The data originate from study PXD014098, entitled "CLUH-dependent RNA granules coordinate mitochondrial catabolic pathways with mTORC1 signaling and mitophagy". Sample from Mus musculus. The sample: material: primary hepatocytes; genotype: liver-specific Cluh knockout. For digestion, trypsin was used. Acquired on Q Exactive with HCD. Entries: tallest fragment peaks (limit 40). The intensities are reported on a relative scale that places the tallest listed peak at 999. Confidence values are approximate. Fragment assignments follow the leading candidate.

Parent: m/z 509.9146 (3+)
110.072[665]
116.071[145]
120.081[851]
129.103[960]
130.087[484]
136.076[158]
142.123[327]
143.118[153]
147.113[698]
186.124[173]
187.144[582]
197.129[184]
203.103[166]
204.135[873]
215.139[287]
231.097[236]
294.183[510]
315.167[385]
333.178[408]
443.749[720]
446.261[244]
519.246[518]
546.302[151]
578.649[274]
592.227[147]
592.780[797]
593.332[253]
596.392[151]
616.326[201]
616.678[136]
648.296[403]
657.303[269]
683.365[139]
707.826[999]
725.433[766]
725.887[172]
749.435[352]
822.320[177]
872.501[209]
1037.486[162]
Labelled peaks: 147.113 y1+; 204.135 y2+; 333.178 y3+; 446.261 y4+; 593.332 y5+; 749.435 y6+; 443.749 y7++; 1037.486 y8+; 519.246 y8++; 592.780 y9++; 657.303 y10++; 707.826 y11++; 215.139 b2+; 129.103 y1-H2O+; 130.087 y1-NH3+; 186.124 y2-H2O+; 315.167 y3-H2O+; 648.296 y10-H2O++; 197.129 b2-H2O+; 187.144 a2+; 203.103 internal TE-CO; 231.097 internal TE; 546.302 internal RFLE; 592.227 internal FC[Trioxidation]HR; 110.072 immonium H; 120.081 immonium F
Matches:
  ITEFC[Trioxidation]HRFLEGK: 90%
PTMs: trioxidation on C5 | Theoretical neutral mass: 1526.7188 Da | Intensity explained: 77% | Backbone bonds with an ion: 11 of 11 | Neutral mass: 1526.722 Da | Order not fixed by the main ion series: none